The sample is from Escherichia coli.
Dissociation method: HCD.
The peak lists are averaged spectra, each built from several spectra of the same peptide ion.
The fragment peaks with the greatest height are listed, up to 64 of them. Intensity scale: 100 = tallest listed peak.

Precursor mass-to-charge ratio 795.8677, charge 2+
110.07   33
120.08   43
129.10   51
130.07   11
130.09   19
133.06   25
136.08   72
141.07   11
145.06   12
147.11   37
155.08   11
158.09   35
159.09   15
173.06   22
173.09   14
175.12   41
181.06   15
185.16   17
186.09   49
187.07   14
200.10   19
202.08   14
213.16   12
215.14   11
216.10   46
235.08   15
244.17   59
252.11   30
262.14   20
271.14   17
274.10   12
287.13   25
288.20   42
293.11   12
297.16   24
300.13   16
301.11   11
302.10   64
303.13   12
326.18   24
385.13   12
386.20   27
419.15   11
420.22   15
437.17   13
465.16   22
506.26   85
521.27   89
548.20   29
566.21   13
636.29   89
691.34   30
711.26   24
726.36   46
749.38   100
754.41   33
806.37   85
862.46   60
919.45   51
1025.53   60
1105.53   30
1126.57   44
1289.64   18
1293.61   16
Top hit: N[Deamidated]GEYTYIIN[Deamidated]TTSGR
Confidence in the match: secure
Also possible: none found
Elemental formula: C68H103N17O27; Intensity explained: 42%; Backbone bonds with an ion: 10 of 13; Source protein: Carbamoyl phosphate synthase large chain (carB, P00968); Residues: 1007-1020; Order taken from the database: N1-G2, T11-G13
Fragment matches:
* 136.08 = immonium Y
* 145.06 = a2
* 158.09 = y1-NH3
* 173.06 = b2
* 175.12 = y1
* 187.07 = internal GE
* 274.10 = a3
* 293.11 = internal EY
* 302.10 = b3
* 420.22 = y4
* 437.17 = a4
* 465.16 = b4
* 521.27 = y5
* 548.20 = b5-H2O
* 566.21 = b5
* 636.29 = y6
* 711.26 = b6-H2O
* 749.38 = y7
* 862.46 = y8
* 1025.53 = y9
* 1126.57 = y10
* 1289.64 = y11